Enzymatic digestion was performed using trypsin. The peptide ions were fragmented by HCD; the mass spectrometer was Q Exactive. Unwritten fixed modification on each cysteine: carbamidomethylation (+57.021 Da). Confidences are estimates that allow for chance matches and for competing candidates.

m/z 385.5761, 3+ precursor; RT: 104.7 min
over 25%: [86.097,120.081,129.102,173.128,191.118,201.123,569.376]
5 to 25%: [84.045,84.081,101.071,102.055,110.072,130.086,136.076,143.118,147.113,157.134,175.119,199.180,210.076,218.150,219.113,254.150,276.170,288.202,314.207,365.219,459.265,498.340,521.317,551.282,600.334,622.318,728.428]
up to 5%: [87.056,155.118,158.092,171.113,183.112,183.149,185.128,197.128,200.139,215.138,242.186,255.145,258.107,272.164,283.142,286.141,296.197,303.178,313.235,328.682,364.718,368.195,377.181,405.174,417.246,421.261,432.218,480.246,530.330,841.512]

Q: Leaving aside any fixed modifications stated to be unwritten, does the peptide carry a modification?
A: No.

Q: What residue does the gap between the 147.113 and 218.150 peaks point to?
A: The gap equals 71.037 and corresponds to alanine (A), which has a residue mass of 71.037.

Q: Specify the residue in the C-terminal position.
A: Lysine, symbol K.

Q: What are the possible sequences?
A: LSIIKPDAVAK
Confidence: almost certain
Close rivals: -

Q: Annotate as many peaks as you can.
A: 147.113 y1 | 218.150 y2 | 600.334 y6 | 728.428 y7 | 364.718 y7(2+) | 841.512 y8 | 421.261 y8(2+) | 521.317 y10(2+) | 201.123 b2 | 314.207 b3 | 129.102 y1-18 | 130.086 y1-17 | 200.139 y2-18 | 183.112 b2-18 | 296.197 b3-18 | 173.128 a2 | 286.141 DAV internal | 84.081 immonium K-17 | 86.097 immonium L/I

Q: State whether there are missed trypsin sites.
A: No.

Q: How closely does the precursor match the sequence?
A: Expected m/z 385.5763; deviation -0.5 ppm.

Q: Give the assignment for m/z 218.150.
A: Identity of m/z 218.150: y2 - the last 2 residues (AK), charge 1+.

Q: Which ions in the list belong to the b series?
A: b2 and b3.